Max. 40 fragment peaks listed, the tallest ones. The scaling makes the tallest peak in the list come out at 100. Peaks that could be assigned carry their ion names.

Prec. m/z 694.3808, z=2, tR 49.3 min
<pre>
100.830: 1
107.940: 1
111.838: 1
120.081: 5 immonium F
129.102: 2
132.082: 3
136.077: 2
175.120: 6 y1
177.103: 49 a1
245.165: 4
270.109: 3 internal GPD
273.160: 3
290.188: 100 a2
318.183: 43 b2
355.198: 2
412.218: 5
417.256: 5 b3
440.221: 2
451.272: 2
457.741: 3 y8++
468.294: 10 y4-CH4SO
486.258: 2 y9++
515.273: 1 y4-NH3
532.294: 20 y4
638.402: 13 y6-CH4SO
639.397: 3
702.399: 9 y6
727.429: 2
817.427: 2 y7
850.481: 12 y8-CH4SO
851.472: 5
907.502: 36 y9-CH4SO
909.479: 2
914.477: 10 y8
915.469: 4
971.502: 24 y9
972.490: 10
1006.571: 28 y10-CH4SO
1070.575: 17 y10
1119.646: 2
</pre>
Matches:
1. (+57.02)-FLVGPDGIPIM(+15.99)R, tentative
2. (+57.02)-FLVGPDGIP(+15.99)IMR, speculative

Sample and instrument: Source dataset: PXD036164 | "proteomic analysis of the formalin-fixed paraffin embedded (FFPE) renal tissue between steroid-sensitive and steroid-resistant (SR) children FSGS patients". Organism: Homo sapiens. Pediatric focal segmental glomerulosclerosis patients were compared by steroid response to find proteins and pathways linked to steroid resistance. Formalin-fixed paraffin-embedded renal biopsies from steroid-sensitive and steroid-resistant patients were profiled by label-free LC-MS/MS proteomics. The sample: material: kidney biopsy, formalin-fixed paraffin-embedded; clinical group: focal segmental glomerulosclerosis (children). Proteolysis was carried out with trypsin. Instrument = Q Exactive HF; fragmentation = HCD.